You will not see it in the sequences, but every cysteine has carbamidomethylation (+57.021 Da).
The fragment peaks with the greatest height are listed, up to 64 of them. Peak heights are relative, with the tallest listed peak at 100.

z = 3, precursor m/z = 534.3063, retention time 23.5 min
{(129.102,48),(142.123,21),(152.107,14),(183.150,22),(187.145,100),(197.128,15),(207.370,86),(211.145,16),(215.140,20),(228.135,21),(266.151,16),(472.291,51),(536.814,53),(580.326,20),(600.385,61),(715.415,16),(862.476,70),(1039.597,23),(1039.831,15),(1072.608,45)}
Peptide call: LTLNSPIFDKPLSR
ID confidence: 99%
Mods: none; Theoretical neutral mass: 1599.8984 Da; Bonds covered: 7 of 13; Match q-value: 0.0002; Protein match: Cyclin-dependent kinase 16 (CDK16, Q00536)
Peak identities: internal-PI-CO at 183.15 | a2 at 187.15 | b2-H2O at 197.13 | internal-PI at 211.15 | b2 at 215.14 | y4-NH3++ at 228.14 | y4 at 472.29 | y9++ at 536.81 | y10++ at 580.33 | y5 at 600.39 | y6 at 715.42 | y7 at 862.48 | y9 at 1072.61

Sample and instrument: Organism: Homo sapiens. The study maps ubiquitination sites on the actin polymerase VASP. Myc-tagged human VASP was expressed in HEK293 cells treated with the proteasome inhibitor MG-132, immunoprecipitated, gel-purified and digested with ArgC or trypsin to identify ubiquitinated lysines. Myc-VASP immunoprecipitated from HEK293 cells, SDS-PAGE band excised, reduced, alkylated, in-gel digested with ArgC or trypsin, C18 desalted; Easy nLC 1200 with PepMap C18, 45 min gradient, Q Exactive HF DDA top15 HCD. Recorded for this sample: strain: HEK293; material: immunoprecipitated Myc-VASP gel band; genotype: overexpression of Myc-tagged human VASP; treatment: MG-132; dose: 10 µM; time: 1 h; extract: Myc immunoprecipitation. The protease used was trypsin. Mass spectrometer: Q Exactive HF. Fragmentation method: HCD.